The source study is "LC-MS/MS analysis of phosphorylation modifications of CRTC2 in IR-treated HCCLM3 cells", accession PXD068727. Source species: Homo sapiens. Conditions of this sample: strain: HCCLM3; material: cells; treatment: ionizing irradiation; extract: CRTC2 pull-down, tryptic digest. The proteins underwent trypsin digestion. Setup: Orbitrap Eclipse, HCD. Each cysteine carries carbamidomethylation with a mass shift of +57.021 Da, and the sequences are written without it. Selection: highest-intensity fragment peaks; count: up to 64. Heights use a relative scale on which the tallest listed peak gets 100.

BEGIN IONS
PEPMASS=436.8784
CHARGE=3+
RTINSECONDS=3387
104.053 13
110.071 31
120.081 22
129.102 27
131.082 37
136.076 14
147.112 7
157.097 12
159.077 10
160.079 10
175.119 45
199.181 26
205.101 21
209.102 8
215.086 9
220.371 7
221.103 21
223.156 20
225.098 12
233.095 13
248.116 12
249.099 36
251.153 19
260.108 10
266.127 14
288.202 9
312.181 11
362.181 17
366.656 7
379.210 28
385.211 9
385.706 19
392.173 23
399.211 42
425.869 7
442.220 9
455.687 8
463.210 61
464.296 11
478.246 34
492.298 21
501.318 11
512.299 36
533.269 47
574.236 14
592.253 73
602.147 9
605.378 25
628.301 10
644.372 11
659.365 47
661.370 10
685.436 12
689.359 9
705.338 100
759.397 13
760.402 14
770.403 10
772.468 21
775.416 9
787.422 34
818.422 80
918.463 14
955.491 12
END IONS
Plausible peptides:
1) SAMTMQFISHR	99%
Modified residues: none; Share of listed intensity explained: 27%; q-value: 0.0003; From protein: GTP-binding protein Rit1 (RIT1, Q92963); Protein positions: 35-45; Order not shown by the fragments: S1-A2, M3-T4
Annotated peaks:
immonium M: 104.053
immonium H: 110.071
immonium F: 120.081
a2: 131.082
b2: 159.077
y1: 175.119
y2: 312.181
y6-H2O++: 385.211
y6-NH3++: 385.706
y3: 399.211
y4: 512.299
y5: 659.365
y6-NH3: 770.403
y6: 787.422
y7: 918.463
Likely interfering peptide: LLQHLLEACGR, 3+, precursor 437.24. Ions: y3 392.173, y4 463.210, b4 492.298, y5 592.253, b5 605.378, y6 705.338, y7 818.422